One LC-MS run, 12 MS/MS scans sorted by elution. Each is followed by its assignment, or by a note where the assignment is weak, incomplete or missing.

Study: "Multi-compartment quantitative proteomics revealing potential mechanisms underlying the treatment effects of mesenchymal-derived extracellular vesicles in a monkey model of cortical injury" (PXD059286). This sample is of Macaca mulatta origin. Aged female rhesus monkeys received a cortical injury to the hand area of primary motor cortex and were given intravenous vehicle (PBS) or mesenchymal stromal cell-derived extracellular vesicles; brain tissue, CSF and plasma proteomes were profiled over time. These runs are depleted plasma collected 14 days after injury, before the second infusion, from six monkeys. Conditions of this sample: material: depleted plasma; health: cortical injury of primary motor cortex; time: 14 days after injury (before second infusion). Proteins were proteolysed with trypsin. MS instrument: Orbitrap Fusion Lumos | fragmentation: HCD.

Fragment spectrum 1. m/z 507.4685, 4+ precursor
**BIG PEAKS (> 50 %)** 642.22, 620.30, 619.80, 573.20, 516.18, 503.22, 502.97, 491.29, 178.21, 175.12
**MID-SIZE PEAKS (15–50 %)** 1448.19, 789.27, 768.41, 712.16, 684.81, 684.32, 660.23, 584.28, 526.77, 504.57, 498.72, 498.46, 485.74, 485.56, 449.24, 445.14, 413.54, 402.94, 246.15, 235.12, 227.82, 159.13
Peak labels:
175.12	y1
246.15	y4++
413.54	y11+++
445.14	b4-H2O
491.29	y4
502.97	precursor-H2O++++
503.22	precursor-NH3++++
516.18	b5-H2O
526.77	y9++
573.20	b6-H2O
584.28	y10++
619.80	y11++
620.30	y11++ isotope
642.22	b7-H2O
660.23	b7
684.32	y12++
768.41	y7-H2O
789.27	b8
Match: M[Oxidation]ADEAGS[Dehydrated]EADHEGTHSTKR [low, 40%] / M[Oxidation]AD[Dehydrated]EAGSEADHEGTHSTKR [very low, 35%] / M[Oxidation]ADE[Dehydrated]AGSEADHEGTHSTKR [very low, 10%] / none of these [very low, 15%]
Same sequence; the site is what is uncertain.

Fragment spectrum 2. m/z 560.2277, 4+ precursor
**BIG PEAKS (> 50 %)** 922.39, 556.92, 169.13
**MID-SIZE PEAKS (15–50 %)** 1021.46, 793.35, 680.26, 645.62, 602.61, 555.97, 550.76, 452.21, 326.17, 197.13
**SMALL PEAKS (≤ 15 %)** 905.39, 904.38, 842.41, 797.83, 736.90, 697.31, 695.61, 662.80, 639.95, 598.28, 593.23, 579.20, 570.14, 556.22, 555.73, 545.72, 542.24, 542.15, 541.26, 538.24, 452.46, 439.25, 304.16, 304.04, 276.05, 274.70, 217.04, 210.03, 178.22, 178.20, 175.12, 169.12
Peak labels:
175.12	y1
276.05	a2
304.04	b2
452.21	y14++++
452.46	y14++++ isotope
541.26	y8++
542.15	a4
555.73	precursor-H2O++++
555.97	precursor-NH3++++
556.22	precursor-NH3++++ isotope
556.92	y13+++
570.14	b4
579.20	b9++
598.28	y9++
602.61	y14+++
645.62	y15+++
662.80	y10++
697.31	y5
Match: C[Pyro-carbamidomethyl]C[Carbamidomethyl]EHGMRENPMRFSC[Carbamidomethyl]QR [fairly high, 90%]
Modified residues: cyclised carbamidomethylation on C1, carbamidomethylation on C2 and carbamidomethylation on C15; Matched intensity: 38%

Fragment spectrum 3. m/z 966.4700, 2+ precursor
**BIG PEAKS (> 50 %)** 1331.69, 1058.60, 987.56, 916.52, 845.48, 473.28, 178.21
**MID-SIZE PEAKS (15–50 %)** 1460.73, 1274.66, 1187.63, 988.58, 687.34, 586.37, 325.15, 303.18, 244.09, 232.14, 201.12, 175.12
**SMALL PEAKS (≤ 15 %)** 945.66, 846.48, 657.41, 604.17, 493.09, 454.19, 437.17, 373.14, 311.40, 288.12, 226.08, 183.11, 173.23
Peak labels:
175.12	y1
201.12	a2
226.08	int NE-H2O
232.14	y2
244.09	int NE
288.12	int SEA
303.18	y3
325.15	b3-H2O
373.14	int NEE
454.19	b4-H2O
473.28	y5
586.37	y6
657.41	y7
845.48	y9
916.52	y10
987.56	y11
1058.60	y12
1187.63	y13
1274.66	y14
1331.69	y15
1460.73	y16
Match: EVNEEGSEAAASTAIGIAGR [high, 99%]
Modified residues: none; Matched intensity: 78%

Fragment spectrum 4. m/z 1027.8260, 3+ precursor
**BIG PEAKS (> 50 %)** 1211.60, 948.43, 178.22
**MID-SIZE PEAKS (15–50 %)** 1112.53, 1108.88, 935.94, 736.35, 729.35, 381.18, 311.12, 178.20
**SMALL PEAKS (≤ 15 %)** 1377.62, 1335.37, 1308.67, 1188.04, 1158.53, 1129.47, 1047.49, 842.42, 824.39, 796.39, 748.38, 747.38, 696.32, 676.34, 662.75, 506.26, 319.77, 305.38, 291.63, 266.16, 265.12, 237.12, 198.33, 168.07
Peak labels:
381.18	int PPAD
506.26	y4
736.35	y6
796.39	b15++
935.94	y17++
948.43	y8
1047.49	y9
1112.53	b10
1158.53	y10-NH3
1211.60	b11
1308.67	b12
1377.62	y12
Match: LGQEGVQREDVPPADLSDQVPDTESE[Methyl]TR [very low, 25%] / LGQEGVQREDVPPADLSDQVPDTESETR[Methyl] [very low, 10%] / none of these [medium, 65%]
Same sequence; the site is what is uncertain.

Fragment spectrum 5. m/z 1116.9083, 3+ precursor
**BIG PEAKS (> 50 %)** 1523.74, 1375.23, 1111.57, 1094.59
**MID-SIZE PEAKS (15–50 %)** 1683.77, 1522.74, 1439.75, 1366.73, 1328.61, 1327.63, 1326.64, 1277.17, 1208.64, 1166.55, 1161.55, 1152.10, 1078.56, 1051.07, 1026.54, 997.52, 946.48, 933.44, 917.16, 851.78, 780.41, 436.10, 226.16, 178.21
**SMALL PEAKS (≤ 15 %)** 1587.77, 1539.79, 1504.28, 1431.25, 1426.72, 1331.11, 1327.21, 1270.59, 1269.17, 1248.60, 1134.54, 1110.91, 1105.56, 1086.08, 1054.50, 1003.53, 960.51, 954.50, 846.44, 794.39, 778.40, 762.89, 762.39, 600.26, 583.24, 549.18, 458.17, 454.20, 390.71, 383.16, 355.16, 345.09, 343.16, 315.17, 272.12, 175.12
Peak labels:
175.12	y1
272.12	b3
315.17	a4
343.16	b4
355.16	int QEP
390.71	y6++
454.20	b5-NH3
583.24	b6-NH3
600.26	b6
762.39	y6-H2O
780.41	y6
846.44	y14++
933.44	b9
1026.54	y27+++
1051.07	y18++
1078.56	y29+++
1086.08	y19-NH3++
1094.59	y19++
1110.91	precursor-H2O+++
1152.10	y20++
1161.55	b11
1208.64	y21++
1248.60	b12
1277.17	y22++
1327.63	b13-H2O
1328.61	b13-NH3
1366.73	y24-NH3++
1375.23	y24++
1431.25	y25-NH3++
1439.75	y25++
Match: N[Deamidated]GVAQEPVHLDSPAIKHQFLLTGDTQGRYR [fairly high, 90%]
Modified residues: deamidation on N1; Matched intensity: 53%

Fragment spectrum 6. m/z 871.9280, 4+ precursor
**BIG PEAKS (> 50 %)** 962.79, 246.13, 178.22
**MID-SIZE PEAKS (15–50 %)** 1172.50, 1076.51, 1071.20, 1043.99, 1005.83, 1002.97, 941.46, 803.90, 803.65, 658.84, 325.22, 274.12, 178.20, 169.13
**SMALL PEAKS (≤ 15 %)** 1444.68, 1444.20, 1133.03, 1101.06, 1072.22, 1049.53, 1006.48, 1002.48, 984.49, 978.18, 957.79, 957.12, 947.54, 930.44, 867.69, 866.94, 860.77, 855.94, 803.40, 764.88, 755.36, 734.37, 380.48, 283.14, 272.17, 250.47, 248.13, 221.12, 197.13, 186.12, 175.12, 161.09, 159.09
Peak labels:
175.12	y1
246.13	a2
274.12	b2
325.22	int PVK
658.84	y10++
755.36	y19+++
764.88	y12++
803.40	y28++++
803.65	y28++++ isotope
803.90	b15-H2O++
930.44	y15++
962.79	y25+++
1002.48	y17++
Match: C[Carbamidomethyl]LPVKPPENGKIM[Oxidation]SGAMEPDREYYFGQVVR at M+1 [medium, 70%] / none of these [very low, 30%]

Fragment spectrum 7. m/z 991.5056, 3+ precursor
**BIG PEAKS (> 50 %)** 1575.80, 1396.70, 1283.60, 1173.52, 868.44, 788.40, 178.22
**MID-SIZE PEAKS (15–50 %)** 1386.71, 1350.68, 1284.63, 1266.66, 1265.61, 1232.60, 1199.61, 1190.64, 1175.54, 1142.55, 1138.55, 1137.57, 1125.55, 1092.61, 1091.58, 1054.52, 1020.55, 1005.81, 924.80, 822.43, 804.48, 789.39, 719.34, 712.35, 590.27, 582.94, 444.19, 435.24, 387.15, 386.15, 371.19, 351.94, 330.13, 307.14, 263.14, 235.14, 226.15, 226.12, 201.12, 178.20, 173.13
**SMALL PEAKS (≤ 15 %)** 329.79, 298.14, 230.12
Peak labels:
173.13	a2
201.12	b2
226.12	int PQ
230.12	int TQ
307.14	y2
386.15	int PQC[Carbamidomethyl]
435.24	y3
444.19	b4-H2O
712.35	b6
788.40	y13++
804.48	y6
868.44	b8
1020.55	y8
1054.52	b9
1091.58	y9
1190.64	y10
1265.61	b11-H2O
1283.60	b11
1350.68	y11
1396.70	b12
1575.80	y13
Match: SITC[Carbamidomethyl]IHGVWTQLPQC[Carbamidomethyl]VATDQLKKC[Carbamidomethyl]K at M+1 [high, 99%]
Modified residues: carbamidomethylation on C4, carbamidomethylation on C15 and carbamidomethylation on C24; Matched intensity: 50%

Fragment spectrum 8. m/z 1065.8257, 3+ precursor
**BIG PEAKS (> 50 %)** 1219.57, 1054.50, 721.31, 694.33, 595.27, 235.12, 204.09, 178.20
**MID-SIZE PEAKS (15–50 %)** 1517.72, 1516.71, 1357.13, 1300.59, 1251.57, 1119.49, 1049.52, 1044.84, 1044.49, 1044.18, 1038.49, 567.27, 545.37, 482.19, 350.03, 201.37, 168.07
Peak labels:
482.19	b4
567.27	a5
595.27	b5
694.33	b6
1300.59	y23++
1357.13	y24++
1516.71	y13
1517.72	y27++
Match: C[Carbamidomethyl]SPHLVLSALM[Oxidation]SDNHGATYAFSGTHYWR at M+1 [low, 55%] / none of these [low, 45%]

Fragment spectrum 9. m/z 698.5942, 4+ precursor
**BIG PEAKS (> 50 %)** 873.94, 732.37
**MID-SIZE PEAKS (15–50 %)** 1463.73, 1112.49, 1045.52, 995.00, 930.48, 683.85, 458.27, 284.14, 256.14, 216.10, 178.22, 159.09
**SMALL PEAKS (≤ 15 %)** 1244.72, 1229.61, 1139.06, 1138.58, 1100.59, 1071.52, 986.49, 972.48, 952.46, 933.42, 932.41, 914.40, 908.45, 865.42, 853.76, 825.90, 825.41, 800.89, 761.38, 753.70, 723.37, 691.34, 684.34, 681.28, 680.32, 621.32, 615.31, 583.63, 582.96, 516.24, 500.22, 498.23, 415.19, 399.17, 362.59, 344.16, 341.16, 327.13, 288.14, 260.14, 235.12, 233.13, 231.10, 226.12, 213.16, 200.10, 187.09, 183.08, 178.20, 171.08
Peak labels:
159.09	imm. W
200.10	int AQ
216.10	b3
231.10	int TE
235.12	int PH
256.14	int PW-CO
260.14	int TW-CO
284.14	int PW
288.14	int TW
327.13	b4-NH3
344.16	b4
415.19	b5
498.23	b6-H2O
516.24	b6
582.96	y15+++
615.31	y11++
683.85	y12++
723.37	y13-H2O++
732.37	y13++
825.41	y14++
865.42	y15-NH3++
873.94	y15++
914.40	b9-H2O
930.48	y16++
932.41	b9
972.48	y9
986.49	y17-NH3++
995.00	y17++
1045.52	y18++
1100.59	y10
1138.58	y19++
1229.61	y11
1463.73	y13
Match: SGAQATWTELPWPHEKVD[Dehydrated]GALC[Carbamidomethyl]VEK [low, 50%] / SGAQATWTELPWPHEKVDGALC[Carbamidomethyl]VE[Dehydrated]K [very low, 30%] / none of these [very low, 20%]
Same sequence; the site is what is uncertain.

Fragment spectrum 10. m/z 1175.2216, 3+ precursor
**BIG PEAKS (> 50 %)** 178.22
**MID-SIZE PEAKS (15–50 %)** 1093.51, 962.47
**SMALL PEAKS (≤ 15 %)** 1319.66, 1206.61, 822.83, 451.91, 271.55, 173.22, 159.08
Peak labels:
962.47	y8
1093.51	y9
1206.61	y10
1319.66	y11
Match: FISHATC[Carbamidomethyl]HDSLGLQEQESYLIMGQTSDLWR at M+1 [low, 60%] / none of these [low, 40%]

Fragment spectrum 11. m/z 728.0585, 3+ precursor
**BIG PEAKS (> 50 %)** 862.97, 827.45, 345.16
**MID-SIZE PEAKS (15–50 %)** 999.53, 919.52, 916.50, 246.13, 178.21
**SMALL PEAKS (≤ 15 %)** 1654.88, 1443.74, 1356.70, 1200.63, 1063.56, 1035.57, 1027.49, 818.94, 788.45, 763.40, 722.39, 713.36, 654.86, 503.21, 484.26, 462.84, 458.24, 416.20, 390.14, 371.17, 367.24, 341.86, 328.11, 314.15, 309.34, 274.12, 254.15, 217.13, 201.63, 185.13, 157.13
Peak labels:
157.13	a2
185.13	b2
246.13	int C[Carbamidomethyl]L-CO
274.12	int C[Carbamidomethyl]L
345.16	b3
416.20	int AC[Carbamidomethyl]LA
458.24	b4
722.39	y12++
788.45	y6
818.94	y14-NH3++
827.45	y14++
862.97	y15++
916.50	y7
919.52	y16++
999.53	y17++
1063.56	y8
1200.63	y9
1356.70	y11
1443.74	y12
Match: LAC[Carbamidomethyl]LAPLSGVHFQLWRGEK [high, 99%]
Modified residues: carbamidomethylation on C3; Matched intensity: 69%

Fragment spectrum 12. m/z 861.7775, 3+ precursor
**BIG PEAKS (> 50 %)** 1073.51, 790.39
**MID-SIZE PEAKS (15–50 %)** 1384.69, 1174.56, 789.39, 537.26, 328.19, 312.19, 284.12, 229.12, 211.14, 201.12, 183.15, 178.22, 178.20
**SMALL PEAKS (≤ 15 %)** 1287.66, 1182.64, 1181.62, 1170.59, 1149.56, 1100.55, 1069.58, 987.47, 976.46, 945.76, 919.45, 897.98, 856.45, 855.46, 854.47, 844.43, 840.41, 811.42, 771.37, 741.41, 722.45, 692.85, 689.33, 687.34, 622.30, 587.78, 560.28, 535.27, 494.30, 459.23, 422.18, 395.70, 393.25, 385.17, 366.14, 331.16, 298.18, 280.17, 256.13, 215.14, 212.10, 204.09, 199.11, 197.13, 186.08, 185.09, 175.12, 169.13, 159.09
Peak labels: nothing assigned
Match: not identified